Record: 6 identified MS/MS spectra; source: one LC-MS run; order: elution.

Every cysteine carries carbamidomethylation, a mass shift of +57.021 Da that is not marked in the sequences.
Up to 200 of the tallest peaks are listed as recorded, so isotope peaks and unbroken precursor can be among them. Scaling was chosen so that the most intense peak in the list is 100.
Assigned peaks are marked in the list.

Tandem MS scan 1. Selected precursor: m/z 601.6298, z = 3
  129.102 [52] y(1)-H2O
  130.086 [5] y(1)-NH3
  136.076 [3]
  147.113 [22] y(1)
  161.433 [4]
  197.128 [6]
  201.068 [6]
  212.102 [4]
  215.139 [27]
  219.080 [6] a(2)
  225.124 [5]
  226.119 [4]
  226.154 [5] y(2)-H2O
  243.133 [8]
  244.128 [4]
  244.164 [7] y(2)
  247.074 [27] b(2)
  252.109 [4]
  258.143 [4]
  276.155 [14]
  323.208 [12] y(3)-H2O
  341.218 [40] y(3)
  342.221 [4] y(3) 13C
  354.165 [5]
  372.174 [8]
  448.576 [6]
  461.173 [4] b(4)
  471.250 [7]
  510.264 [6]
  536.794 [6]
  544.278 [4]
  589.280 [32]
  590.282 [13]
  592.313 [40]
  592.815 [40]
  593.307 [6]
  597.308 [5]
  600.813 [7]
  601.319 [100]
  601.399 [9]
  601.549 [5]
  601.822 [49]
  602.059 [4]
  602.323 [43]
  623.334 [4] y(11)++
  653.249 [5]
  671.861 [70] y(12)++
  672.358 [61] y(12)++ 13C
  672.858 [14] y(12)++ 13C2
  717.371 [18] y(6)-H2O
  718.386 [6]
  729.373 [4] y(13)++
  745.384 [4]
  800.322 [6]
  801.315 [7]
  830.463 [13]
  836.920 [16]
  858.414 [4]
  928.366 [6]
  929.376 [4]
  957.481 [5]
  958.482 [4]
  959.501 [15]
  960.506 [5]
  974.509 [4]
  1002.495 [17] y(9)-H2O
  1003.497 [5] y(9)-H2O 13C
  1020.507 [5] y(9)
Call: MDVDPPKPTSQHEPPK (99%)

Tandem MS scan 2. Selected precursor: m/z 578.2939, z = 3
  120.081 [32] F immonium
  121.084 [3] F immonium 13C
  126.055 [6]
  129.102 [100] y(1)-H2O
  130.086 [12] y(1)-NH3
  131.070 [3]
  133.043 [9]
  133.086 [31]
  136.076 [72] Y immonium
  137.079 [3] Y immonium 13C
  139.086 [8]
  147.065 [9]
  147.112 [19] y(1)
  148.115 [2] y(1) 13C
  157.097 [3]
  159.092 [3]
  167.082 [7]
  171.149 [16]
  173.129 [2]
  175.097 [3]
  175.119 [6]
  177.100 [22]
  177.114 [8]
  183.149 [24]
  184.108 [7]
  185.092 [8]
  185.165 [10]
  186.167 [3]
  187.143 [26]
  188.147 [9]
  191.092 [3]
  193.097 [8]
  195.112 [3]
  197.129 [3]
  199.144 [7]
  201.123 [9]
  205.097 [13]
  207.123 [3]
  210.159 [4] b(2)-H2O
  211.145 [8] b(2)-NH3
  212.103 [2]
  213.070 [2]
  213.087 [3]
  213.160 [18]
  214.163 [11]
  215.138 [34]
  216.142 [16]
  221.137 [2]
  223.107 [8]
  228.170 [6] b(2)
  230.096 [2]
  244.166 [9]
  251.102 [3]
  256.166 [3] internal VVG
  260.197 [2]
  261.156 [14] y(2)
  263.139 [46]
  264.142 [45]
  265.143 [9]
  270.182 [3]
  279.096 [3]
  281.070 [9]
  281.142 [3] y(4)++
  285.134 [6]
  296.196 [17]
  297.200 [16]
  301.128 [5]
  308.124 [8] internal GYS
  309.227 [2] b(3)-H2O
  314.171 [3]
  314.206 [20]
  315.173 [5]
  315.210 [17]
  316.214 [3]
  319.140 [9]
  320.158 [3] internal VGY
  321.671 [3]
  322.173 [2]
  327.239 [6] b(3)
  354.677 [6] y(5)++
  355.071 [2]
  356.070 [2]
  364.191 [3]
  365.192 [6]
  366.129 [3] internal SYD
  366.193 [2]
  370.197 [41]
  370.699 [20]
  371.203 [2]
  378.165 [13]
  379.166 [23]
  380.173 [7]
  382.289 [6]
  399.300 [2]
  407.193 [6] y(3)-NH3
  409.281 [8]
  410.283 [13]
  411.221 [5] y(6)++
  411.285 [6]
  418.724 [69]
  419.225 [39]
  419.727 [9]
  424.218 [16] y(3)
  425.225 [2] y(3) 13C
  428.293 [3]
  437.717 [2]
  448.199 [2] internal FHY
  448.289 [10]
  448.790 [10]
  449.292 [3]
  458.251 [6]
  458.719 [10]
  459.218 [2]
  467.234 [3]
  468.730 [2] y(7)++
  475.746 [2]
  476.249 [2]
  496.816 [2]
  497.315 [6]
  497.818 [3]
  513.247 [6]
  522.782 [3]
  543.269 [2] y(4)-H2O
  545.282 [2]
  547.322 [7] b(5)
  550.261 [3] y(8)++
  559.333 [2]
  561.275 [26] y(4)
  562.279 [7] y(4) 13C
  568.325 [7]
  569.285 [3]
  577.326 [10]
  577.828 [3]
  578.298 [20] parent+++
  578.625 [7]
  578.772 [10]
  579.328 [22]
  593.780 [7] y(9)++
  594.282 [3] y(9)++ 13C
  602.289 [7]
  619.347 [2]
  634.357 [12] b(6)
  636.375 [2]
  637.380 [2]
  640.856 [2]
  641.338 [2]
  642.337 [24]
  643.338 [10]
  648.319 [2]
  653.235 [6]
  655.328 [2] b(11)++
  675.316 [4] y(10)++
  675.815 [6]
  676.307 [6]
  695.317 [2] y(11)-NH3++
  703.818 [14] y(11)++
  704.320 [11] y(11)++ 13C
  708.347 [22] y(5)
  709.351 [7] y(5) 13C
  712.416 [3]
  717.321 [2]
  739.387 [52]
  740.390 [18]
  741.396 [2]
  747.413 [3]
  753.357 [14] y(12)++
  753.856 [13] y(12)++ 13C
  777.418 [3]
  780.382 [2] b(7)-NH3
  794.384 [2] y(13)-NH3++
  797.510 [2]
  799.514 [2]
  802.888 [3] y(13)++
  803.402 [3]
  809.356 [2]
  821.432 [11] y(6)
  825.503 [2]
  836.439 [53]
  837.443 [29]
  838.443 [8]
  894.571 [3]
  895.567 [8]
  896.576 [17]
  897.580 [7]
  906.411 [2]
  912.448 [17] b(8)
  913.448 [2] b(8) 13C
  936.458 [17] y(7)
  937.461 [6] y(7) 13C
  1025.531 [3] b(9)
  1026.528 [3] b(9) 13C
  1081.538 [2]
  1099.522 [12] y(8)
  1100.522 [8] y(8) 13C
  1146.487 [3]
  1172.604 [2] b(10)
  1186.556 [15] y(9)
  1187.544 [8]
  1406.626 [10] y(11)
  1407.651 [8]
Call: KVVGYSYDLFHYNK (99%)
Probably mixed in: GFNPPPSPWR [z=2] - y(1) 175.119, b(2) 205.097, b(3) 319.140, y(3) 458.251, b(5) 513.247, y(4) 545.282, y(5) 642.337, y(6) 739.387, y(7) 836.439

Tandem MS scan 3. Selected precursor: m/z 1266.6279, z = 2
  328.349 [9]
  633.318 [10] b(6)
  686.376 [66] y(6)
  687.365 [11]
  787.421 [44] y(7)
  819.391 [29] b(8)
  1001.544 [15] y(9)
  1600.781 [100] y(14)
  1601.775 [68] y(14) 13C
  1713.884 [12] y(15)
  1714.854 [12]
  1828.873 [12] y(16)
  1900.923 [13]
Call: FSDAVLADLPSNDWTITPEELAK (90%)

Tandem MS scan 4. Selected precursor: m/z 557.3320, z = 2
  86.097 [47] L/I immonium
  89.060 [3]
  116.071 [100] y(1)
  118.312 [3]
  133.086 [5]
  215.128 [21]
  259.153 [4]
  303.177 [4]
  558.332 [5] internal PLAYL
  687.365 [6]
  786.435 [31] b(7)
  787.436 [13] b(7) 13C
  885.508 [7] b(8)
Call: VPLAYLEVLP (90%)

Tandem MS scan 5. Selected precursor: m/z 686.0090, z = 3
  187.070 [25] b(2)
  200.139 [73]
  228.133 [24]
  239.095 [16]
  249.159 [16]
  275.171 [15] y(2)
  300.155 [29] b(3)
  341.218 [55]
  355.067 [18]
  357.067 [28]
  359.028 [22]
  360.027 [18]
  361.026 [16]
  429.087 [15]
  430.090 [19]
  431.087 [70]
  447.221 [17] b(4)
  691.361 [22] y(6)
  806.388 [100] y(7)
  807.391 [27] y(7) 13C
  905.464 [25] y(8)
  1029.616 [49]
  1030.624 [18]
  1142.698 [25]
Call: DALFLYIEDAVDSDTIQK (90%)

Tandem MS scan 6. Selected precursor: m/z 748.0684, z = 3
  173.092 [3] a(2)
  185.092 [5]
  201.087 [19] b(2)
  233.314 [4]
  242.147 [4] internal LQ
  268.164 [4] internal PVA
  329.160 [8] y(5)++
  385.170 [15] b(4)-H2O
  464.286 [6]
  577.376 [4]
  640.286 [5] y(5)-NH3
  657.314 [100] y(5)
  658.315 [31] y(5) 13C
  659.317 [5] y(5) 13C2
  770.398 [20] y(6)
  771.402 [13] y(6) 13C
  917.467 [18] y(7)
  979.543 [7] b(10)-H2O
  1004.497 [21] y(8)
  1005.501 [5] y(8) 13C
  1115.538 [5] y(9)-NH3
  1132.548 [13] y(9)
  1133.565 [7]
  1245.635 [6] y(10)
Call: AETTPVALTILQSFIPQCPR (90%)

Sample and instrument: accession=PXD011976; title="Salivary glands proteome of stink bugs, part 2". Species sampled: Nezara viridula. Sample details: material: salivary glands; sex and stage: mature female; extract: soluble protein extract, trypsin digest. The digest was prepared with trypsin. Run on Q Exactive Plus.